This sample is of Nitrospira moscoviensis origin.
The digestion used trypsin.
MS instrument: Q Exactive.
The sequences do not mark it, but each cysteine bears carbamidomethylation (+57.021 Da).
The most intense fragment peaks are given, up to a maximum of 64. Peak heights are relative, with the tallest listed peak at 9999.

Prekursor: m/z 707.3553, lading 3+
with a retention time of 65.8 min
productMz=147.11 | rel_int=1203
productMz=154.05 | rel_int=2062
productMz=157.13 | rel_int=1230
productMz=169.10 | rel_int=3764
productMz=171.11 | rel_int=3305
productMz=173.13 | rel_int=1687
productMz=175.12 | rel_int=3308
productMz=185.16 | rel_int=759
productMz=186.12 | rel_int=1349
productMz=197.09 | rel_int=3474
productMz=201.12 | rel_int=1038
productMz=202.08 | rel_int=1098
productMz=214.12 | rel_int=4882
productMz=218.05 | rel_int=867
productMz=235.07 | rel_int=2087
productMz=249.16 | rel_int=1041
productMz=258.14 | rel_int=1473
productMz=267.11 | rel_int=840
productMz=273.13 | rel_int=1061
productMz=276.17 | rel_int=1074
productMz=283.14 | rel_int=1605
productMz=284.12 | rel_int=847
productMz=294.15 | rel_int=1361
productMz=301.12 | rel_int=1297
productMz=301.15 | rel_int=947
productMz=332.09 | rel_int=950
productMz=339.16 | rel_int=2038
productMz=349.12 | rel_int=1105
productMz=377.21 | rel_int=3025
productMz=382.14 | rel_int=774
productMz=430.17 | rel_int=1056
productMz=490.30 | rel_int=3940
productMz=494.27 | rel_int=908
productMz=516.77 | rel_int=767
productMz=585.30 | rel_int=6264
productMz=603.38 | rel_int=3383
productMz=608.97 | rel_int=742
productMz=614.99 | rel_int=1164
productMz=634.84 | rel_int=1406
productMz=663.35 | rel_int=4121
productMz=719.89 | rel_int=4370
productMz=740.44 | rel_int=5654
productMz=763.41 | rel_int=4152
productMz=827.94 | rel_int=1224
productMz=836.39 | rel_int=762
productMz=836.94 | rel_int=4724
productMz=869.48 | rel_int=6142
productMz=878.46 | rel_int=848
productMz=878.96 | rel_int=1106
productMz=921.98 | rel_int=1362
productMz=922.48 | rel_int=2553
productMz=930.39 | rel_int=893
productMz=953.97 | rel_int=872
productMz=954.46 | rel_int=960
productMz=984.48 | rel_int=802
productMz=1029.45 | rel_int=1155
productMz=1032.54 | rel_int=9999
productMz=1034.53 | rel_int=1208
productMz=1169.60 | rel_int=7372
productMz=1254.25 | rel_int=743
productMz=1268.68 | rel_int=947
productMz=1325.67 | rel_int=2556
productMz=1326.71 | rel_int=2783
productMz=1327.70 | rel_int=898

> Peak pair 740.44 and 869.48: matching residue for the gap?
The interval measures 129.04 and matches glutamate (E), residue mass 129.04.

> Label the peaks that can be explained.
175.12: y_1
276.17: y_2
377.21: y_3
490.30: y_4
603.38: y_5
740.44: y_6
869.48: y_7
1032.54: y_8
516.77: y_8 2+
1169.60: y_9
585.30: y_9 2+
1268.68: y_10
634.84: y_10 2+
663.35: y_11 2+
719.89: y_12 2+
763.41: y_13 2+
836.94: y_14 2+
953.97: y_16 2+
214.12: b_2
301.15: b_3
827.94: y_14-H2O 2+
921.98: y_16-CH4SO 2+
197.09: b_2-NH3
283.14: b_3-H2O
284.12: b_3-NH3
430.17: b_4-H2O
186.12: a_2
171.11: LG internal
173.13: SL-CO internal
201.12: SL internal
202.08: NS internal
235.07: SM(ox) internal
258.14: SLG internal
294.15: GVH internal
349.12: NSM(ox) internal
382.14: SM(ox)F internal
922.48: y_16-CH4SO 2+ iso1

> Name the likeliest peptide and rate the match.
VNSM(ox)FSLGVHYEHLLTTR [99%]

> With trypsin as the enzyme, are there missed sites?
No missed sites.

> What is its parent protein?
Uncharacterized protein (NITMOv2_1266, A0A0K2G9Z6), residues 253 to 270.